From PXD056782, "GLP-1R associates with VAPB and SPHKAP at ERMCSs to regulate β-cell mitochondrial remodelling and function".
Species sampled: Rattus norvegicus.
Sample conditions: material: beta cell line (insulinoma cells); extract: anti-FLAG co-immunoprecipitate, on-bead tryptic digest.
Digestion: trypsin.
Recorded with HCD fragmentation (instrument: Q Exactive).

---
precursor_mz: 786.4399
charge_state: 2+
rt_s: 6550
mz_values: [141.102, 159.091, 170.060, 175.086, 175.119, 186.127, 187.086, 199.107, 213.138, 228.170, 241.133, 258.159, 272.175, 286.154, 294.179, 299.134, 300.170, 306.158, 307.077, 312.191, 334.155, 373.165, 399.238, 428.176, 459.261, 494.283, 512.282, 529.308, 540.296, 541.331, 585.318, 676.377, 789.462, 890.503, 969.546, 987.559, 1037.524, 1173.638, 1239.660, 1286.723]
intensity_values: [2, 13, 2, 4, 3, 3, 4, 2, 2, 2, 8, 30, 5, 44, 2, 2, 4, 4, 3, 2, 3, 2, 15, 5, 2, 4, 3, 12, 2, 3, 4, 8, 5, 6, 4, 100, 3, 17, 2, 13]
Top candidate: WVLWPTLFPVASR (99%)
Mods: none
Molecular formula: C79H114N18O16
Bonds covered: 8 of 12
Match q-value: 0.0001
Organism: Rattus norvegicus
Residues the ladder does not order: W1-V2, P9-S12
Identified fragments: 159.091 immonium W | 175.119 y1 | 199.107 internal PT | 258.159 a2 | 272.175 internal LW-CO | 286.154 b2 | 294.179 internal PTL-H2O | 300.170 internal LW | 312.191 internal PTL | 399.238 b3 | 459.261 internal PTLF | 494.283 y9 2+ | 512.282 y5-NH3 | 529.308 y5 | 585.318 b4 | 676.377 y6 | 789.462 y7 | 890.503 y8 | 969.546 y9-H2O | 987.559 y9 | 1173.638 y10 | 1286.723 y11